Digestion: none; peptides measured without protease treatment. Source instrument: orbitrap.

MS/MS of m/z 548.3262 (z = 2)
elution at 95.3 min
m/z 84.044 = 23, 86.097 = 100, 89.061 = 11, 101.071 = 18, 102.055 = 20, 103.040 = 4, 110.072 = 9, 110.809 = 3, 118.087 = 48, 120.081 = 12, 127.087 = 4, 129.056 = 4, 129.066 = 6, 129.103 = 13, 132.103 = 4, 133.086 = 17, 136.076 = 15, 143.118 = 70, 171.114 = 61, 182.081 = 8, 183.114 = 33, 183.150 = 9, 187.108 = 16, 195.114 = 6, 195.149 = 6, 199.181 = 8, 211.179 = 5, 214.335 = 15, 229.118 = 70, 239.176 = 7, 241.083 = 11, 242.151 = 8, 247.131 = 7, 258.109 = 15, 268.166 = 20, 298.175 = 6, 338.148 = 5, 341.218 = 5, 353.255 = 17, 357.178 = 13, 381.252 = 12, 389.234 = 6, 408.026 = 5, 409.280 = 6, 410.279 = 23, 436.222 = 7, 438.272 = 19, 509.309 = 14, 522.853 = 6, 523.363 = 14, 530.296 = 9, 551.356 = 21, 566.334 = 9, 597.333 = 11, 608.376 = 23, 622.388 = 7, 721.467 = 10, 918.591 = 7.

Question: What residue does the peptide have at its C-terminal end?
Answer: V = valine.

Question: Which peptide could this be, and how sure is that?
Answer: AVLGPLGLQEV - firm

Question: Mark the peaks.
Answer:
84.044,imm. E-H2O
86.097,imm. L/I
101.071,imm. Q
102.055,imm. E
118.087,y1
143.118,a2
171.114,b2
229.118,y2-H2O
242.151,int(LQ)
247.131,y2
258.109,int(QE)
268.166,int(LGP)
341.218,b4
357.178,y3-H2O
381.252,int(LGPL)
410.279,a5
438.272,b5
509.309,int(PLGLQ)
523.363,a6
551.356,b6
608.376,b7
721.467,b8

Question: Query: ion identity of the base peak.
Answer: Ion: imm. L/I. m/z: 86.097. Corresponds to the immonium ion of leucine or isoleucine.

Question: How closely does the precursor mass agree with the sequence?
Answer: The expected m/z is 548.3241, making the error +3.9 ppm.